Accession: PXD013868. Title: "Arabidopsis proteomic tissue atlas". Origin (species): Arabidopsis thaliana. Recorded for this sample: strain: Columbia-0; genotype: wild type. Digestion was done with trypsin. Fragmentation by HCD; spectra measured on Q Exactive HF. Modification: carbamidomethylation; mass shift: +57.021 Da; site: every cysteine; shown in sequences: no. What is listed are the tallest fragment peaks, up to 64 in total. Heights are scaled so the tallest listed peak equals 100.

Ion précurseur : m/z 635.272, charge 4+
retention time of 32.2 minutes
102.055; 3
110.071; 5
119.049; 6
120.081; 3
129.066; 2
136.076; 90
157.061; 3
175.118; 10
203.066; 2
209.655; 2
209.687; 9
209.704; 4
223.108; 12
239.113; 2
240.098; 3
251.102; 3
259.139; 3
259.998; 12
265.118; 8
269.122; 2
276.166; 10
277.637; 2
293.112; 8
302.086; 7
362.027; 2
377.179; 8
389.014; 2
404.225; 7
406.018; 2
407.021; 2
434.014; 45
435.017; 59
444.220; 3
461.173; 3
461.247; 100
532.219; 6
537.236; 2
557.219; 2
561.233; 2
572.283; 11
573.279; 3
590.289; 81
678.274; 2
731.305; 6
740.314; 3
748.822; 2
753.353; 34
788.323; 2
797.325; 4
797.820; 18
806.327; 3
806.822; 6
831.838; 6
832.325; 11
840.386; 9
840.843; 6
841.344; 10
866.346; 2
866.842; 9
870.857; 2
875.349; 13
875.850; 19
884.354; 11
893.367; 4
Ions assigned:
102.055,E immonium
110.071,H immonium
120.081,F immonium
136.076,Y immonium
175.118,y1
203.066,internal SD
223.108,internal SY-CO
239.113,b2-H2O
240.098,b2-NH3
251.102,internal SY
259.139,y2-NH3
265.118,internal YE-CO
276.166,y2
293.112,internal YE
377.179,y6^2
404.225,y3
444.220,y4-NH3
461.247,y4
537.236,b8-H2O^2
572.283,y5-H2O
590.289,y5
740.314,b13-NH3^2
748.822,b13^2
753.353,y6
797.325,b14-H2O^2
797.820,b14-NH3^2
806.327,b14^2
806.822,b14^2 isotope
840.386,y7
840.843,b15-H2O^2
841.344,b15-NH3^2
884.354,b16-H2O^2
893.367,b16^2
Best hit: QQFFEHHHSSSGSDSSYEGQTR, probability 90%
Mods: none
Molecular formula: C106H148N34O40
Calculated mass: 2537.0592 Da
Explained intensity: 66%
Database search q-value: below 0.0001